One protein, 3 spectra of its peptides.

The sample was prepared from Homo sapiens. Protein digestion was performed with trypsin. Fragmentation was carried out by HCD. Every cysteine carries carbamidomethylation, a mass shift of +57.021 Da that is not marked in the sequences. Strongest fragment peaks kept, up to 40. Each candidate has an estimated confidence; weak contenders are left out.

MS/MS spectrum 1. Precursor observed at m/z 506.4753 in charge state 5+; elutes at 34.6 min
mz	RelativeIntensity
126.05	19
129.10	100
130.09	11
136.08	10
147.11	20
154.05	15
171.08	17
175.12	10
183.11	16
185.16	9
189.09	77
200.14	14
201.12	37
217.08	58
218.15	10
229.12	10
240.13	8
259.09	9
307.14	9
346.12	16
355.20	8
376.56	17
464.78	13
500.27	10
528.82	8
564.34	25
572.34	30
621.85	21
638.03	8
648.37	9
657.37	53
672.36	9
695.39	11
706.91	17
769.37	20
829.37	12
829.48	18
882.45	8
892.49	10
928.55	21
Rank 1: SEEVATKEELVADAKVEKPEKAK (firm)
Labelled peaks: 129.10 [y1-H2O]; 189.09 [a2]; 217.08 [b2]; 657.37 [y12++]; 201.12 [y2-NH3]; 572.34 [y5]; 564.34 [y10++]; 621.85 [y11++]; 928.55 [y8]; 147.11 [y1]; 829.48 [y7]; 376.56 [y10+++]; 706.91 [y13++]; 346.12 [b3]; 200.14 [y2-H2O]; 464.78 [y8++]; 130.09 [y1-NH3]; 695.39 [y19+++]; 218.15 [y2]; 500.27 [KEEL internal]; 229.12 [EV internal]; 892.49 [y16++]; 648.37 [y12-H2O++]; 259.09 [EE internal]; 528.82 [y9++]; 355.20 [EKP internal]; 638.03 [y17+++]

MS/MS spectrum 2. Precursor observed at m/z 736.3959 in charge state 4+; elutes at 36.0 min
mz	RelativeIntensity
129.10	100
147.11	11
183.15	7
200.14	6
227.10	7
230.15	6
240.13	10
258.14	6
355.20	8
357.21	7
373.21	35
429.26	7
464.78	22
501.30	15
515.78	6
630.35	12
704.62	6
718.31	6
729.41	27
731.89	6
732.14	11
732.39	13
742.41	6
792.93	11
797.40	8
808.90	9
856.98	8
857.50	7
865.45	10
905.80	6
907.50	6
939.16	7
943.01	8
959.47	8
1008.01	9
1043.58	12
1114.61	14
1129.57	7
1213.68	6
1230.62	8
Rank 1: KVEEKSEEVATKEELVADAKVEKPEK (firm)
Labelled peaks: 129.10 [y1-H2O]; 373.21 [y3]; 729.41 [y6]; 464.78 [y8++]; 501.30 [y4]; 1114.61 [y10]; 732.39 [prec-NH3++++ 13C]; 630.35 [y5]; 1043.58 [y9]; 147.11 [y1]; 792.93 [y14++]; 732.14 [prec-NH3++++]; 865.45 [b15++]; 808.90 [b14++]; 1008.01 [b18++]; 959.47 [b8]; 856.98 [y15++]; 1230.62 [b11]; 355.20 [y3-H2O]; 943.01 [y17++]; 1129.57 [b10]; 227.10 [PE internal]; 357.21 [b3]; 429.26 [y7++]; 905.80 [y24+++]; 731.89 [prec-H2O++++]; 200.14 [AK internal]; 907.50 [y16++]; 1213.68 [y11]; 258.14 [y2-H2O]; 230.15 [TK internal]

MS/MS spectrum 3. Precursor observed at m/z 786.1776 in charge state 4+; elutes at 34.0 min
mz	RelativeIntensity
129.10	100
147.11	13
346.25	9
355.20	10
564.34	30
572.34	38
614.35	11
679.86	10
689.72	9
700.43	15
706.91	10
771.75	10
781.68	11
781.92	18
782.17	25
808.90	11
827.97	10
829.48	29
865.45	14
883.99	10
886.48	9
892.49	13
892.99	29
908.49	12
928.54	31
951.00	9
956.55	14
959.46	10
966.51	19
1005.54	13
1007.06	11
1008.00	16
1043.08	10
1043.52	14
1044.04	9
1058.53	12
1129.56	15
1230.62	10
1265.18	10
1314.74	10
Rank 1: KVEEKSEEVATKEELVADAKVEKPEKAK (firm)
Labelled peaks: 129.10 [y1-H2O]; 572.34 [y5]; 928.54 [y8]; 564.34 [y10++]; 829.48 [y7]; 782.17 [prec-NH3++++ 13C]; 781.92 [prec-NH3++++]; 1008.00 [b18++]; 1129.56 [b10]; 700.43 [y6]; 1043.52 [b19++]; 865.45 [b15++]; 956.55 [y17++]; 892.49 [y16++]; 147.11 [y1]; 1058.53 [b9]; 781.68 [prec-H2O++++]; 808.90 [b14++]; 614.35 [b5]; 1007.06 [y18++]; 959.46 [b8]; 827.97 [y15++]; 1230.62 [b11]; 679.86 [b12++]; 706.91 [y13++]; 355.20 [EKP internal]; 346.25 [y3]

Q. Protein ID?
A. Neurofilament medium polypeptide (NEFM, P07197).

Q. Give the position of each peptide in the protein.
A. KVEEKSEEVATKEELVADAKVEKPEK (587-612), KVEEKSEEVATKEELVADAKVEKPEKAK (587-614), SEEVATKEELVADAKVEKPEKAK (592-614).

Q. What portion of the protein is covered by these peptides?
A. Covered residues: 28/916 (3%).